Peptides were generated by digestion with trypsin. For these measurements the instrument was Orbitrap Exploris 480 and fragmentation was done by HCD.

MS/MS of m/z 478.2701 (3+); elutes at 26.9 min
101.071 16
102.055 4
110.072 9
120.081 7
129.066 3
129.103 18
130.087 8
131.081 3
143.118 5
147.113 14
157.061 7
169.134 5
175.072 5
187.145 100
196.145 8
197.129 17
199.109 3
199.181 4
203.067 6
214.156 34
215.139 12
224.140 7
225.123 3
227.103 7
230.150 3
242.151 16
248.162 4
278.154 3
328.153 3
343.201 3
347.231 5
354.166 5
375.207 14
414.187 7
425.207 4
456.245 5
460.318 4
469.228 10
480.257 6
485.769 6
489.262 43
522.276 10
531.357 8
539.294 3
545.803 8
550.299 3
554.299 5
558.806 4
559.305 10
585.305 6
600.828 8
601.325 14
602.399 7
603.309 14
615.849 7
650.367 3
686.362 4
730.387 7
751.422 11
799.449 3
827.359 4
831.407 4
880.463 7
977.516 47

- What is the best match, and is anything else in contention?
  1) TLQLPETKFPMK (confidence 0.99)

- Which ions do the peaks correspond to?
  147.113 y1, 278.154 y2, 375.207 y3, 522.276 y4, 650.367 y5, 751.422 y6, 880.463 y7, 977.516 y8, 489.262 y8^2, 545.803 y9^2, 215.139 b2, 343.201 b3, 129.103 y1-H2O, 130.087 y1-NH3, 480.257 y8-H2O^2, 600.828 y10-H2O^2, 601.325 y10-NH3^2, 197.129 b2-H2O, 187.145 a2, 199.109 internal-PE-CO, 214.156 internal-LQ-CO, 227.103 internal-PE, 230.150 internal-TK, 242.151 internal-LQ, 328.153 internal-PET, 456.245 internal-PETK, 101.071 immonium Q, 102.055 immonium E, 120.081 immonium F